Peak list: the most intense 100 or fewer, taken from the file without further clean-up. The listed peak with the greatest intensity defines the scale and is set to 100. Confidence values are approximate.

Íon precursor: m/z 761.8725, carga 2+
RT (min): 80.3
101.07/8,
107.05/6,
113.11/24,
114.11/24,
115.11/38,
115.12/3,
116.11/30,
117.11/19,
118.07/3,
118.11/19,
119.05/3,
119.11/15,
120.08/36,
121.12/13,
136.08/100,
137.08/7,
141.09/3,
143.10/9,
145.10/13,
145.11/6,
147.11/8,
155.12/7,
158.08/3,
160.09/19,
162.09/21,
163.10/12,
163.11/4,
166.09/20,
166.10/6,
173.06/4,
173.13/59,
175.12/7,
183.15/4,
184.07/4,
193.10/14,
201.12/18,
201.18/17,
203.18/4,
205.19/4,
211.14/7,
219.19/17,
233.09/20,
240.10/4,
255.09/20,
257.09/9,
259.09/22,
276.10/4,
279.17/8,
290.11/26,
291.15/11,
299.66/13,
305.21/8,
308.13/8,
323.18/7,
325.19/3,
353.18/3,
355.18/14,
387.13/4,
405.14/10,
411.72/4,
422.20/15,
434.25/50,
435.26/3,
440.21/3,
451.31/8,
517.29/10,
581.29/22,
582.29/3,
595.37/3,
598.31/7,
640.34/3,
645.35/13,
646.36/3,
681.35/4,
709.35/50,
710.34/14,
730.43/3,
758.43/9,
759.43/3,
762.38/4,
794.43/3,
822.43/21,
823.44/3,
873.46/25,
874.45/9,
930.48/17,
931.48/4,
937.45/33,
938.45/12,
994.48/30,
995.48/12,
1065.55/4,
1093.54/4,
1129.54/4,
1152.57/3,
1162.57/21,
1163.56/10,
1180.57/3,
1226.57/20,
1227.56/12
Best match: (itraq8)-EM(ox)QLDGYSIF, probability 99%
Modified residues: an iTRAQ 8-plex tag on the N-terminus and oxidation on M2 | Molecular formula: C61[13C]7H103N14[15N]O22S | Mass error: -1.5 ppm | Matched intensity: 57% | From protein: Collagen alpha-1(XIV) chain (COL14A1, Q05707) | Protein positions: 1156-1165 | Organism: Homo sapiens | Precursor neutral mass: 1521.730 Da
Annotation:
mz,ion
136.08,immonium Y
434.25,b1
709.35,b3
115.11,reporter
937.45,b5
116.11,reporter
994.48,b6
290.11,int GYS-H2O
873.46,b5-CH4SO
113.11,reporter
114.11,reporter
581.29,b2
822.43,b4
166.09,y1
1226.57,b8-H2O
117.11,reporter
118.11,reporter
930.48,b6-CH4SO
119.11,reporter
710.34,b3 M+1
121.12,reporter
645.35,b3-CH4SO
995.48,b6 M+1
938.45,b5 M+1
1227.56,b8-H2O M+1
517.29,b2-CH4SO
758.43,b4-CH4SO
305.21,cleaved tag
308.13,int GYS
101.07,immonium Q
279.17,y2
137.08,immonium Y M+1
681.35,a3
931.48,b6-CH4SO M+1
1180.57,b8-CH4SO
582.29,b2 M+1
823.44,b4 M+1
646.36,b3-CH4SO M+1
115.12,reporter
759.43,b4-CH4SO M+1
435.26,b1 M+1
794.43,a4

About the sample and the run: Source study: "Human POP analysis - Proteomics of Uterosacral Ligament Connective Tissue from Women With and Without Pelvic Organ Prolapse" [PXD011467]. Sampled organism(s): Homo sapiens. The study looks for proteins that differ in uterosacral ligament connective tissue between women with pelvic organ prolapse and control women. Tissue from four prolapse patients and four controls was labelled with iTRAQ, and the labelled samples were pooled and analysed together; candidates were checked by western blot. Sample details: material: uterosacral ligament connective tissue. The digesting enzyme was trypsin. Instrument for these spectra: Q Exactive.